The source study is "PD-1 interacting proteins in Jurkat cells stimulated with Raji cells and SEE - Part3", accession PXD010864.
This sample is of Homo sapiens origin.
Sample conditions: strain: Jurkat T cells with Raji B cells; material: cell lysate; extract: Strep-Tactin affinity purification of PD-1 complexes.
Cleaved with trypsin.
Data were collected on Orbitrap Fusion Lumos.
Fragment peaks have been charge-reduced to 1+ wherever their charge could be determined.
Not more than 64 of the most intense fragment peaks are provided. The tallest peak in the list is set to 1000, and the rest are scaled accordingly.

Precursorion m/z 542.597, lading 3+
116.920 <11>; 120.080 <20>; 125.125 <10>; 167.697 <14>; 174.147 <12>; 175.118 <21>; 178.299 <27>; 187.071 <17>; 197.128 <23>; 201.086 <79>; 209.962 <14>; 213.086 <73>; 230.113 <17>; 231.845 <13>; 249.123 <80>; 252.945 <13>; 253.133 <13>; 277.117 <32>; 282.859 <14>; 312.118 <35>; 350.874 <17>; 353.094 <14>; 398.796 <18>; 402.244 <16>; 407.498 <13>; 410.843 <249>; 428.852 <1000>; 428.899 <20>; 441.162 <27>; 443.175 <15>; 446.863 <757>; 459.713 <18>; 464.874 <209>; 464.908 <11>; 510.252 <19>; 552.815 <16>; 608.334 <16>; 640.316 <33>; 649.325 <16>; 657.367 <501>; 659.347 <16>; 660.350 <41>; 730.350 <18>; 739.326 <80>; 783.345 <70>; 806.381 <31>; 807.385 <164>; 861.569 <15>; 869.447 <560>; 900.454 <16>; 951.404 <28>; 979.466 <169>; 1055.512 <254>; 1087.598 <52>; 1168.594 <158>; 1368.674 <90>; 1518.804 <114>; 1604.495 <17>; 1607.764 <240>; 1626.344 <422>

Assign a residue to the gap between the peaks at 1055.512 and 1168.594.
Delta = 113.082; match: leucine or isoleucine (L/I) (residue mass 113.084).

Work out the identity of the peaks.
y(7) 869.447
y(5) 657.367
y(9) 1055.512
y(10) 1168.594
y(12) 1368.674
b(7)-H2O 739.326
b(3)-NH3 312.118
y(11)-H2O++ 640.316
b(9)-H2O 951.404
b(4)-NH3 441.162
y(1) 175.118
a(2) 230.113
y(11)++ 649.325

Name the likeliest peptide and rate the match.
QEAELGEPDPEQKR
Estimated confidence: 99%

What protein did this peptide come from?
Myosin phosphatase Rho-interacting protein (MPRIP, Q6WCQ1), residues 515 to 528.

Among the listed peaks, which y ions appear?
y1, y5, y7, y9, y10, y11 and y12.